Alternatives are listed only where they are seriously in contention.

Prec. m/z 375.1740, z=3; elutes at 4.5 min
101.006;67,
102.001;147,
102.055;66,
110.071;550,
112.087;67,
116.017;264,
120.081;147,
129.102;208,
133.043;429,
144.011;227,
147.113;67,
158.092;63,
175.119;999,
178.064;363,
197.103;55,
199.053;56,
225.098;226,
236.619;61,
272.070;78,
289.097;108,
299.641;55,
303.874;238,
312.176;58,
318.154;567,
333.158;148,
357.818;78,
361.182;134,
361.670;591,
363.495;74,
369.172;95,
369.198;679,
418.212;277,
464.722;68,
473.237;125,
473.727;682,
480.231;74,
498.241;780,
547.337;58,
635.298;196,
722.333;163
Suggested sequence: C[Carbamidomethyl]QLSHEGHR (0.99)
Elemental formula: C44H70N18O15S
Mass error: +1.2 ppm
Protein: Obscurin (OBSCN, Q5VST9)
Protein's organism: Homo sapiens
Measured neutral mass: 1122.500 Da
Matched peaks: 175.119 y(1) +R, 312.176 y(2) +H, 369.198 y(3) +G, 498.241 y(4) +E, 635.298 y(5) +H, 318.154 y(5)++, 722.333 y(6) +S, 361.670 y(6)++, 418.212 y(7)++ +L, 289.097 b(2) +C[Carbamidomethyl]Q, 158.092 y(1)-NH3, 480.231 y(4)-H2O, 473.237 y(8)-H2O++, 473.727 y(8)-NH3++, 272.070 b(2)-NH3, 133.043 a(1), 369.172 parent-H2O+++, 197.103 internal SH-CO, 225.098 internal SH, 102.055 Imm-E, 110.071 Imm-H, 112.087 Imm-R-NH3

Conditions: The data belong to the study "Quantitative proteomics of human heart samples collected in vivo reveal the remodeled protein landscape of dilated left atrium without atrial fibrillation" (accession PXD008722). The biological source of the sample is Homo sapiens. Experimental condition: material: right atrium biopsy; clinical group: mitral valve regurgitation; fraction: 7. The proteins were cleaved with trypsin. Setup: Q Exactive, HCD.